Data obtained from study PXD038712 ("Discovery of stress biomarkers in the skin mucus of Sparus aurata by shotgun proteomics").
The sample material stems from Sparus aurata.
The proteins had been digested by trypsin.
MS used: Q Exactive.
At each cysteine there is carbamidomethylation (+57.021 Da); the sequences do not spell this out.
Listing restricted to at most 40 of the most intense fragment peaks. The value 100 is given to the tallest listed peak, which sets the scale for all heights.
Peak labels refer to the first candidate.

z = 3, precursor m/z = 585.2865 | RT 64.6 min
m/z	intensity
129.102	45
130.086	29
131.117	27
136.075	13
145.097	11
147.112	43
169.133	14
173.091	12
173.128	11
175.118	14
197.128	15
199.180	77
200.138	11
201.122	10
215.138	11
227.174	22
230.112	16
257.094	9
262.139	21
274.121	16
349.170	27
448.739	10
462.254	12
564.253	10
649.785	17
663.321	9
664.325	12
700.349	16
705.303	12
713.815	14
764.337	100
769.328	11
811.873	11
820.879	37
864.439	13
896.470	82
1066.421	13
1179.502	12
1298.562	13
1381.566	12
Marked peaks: 147.112 y1 +K; 262.139 y2 +D; 349.170 y3 +S; 462.254 y4 +L; 1298.562 y10; 649.785 y10(2+); 713.815 y11(2+) +Q; 764.337 y12(2+) +T; 820.879 y13(2+) +L; 227.174 b2 +IL; 129.102 y1-H2O; 130.086 y1-NH3; 705.303 y11-NH3(2+); 811.873 y13-H2O(2+); 199.180 a2; 173.128 int. LS-CO; 197.128 int. LT-H2O; 201.122 int. LS; 215.138 int. LT; 230.112 int. TQ
Call: ILTQCFDREELSDK
Chance of being right: 0.99
Modifications: only the fixed ones; Precursor mass error: +1.4 ppm; Share of listed intensity explained: 62%; Backbone bonds with an ion: 8 of 13; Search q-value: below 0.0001; Protein match: Myosin Ic, paralog b (MYO1C, A0A671Y6T2); Position in protein: 619-632; Neutral mass: 1752.838 Da; Order not shown by the fragments: C5-E10